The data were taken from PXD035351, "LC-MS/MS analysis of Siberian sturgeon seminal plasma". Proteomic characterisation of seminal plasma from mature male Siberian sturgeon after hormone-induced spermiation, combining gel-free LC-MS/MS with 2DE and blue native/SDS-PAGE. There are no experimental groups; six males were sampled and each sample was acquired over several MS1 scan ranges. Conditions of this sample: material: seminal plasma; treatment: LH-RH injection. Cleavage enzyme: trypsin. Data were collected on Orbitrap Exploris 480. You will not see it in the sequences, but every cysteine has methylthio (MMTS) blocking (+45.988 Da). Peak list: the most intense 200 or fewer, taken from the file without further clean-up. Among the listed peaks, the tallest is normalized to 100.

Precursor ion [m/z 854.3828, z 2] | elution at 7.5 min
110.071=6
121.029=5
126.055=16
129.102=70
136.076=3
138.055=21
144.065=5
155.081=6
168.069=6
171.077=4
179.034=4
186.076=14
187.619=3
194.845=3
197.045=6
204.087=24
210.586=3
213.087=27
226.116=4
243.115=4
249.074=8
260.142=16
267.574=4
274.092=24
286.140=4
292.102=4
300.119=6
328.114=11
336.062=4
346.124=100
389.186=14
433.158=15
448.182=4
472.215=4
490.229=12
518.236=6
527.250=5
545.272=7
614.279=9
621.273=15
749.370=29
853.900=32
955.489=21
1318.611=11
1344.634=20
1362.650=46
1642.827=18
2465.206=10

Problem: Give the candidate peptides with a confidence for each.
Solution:
  MKETMKPSVENSPDD | 98%

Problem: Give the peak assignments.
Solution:
m/z 249.074: y2
m/z 346.124: y3
m/z 433.158: y4
m/z 260.142: b2
m/z 389.186: b3
m/z 490.229: b4
m/z 621.273: b5
m/z 749.370: b6
m/z 1362.650: b12
m/z 328.114: y3-H2O
m/z 243.115: b2-NH3
m/z 472.215: b4-H2O
m/z 1344.634: b12-H2O
m/z 213.087: internal PD
m/z 300.119: internal SPD
m/z 527.250: internal PSVEN
m/z 614.279: internal PSVENS

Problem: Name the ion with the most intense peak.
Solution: The peak at m/z 346.124 is assigned to y3, which represents the last 3 residues (PDD), charge 1+.

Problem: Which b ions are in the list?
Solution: b2, b3, b4, b5, b6 and b12.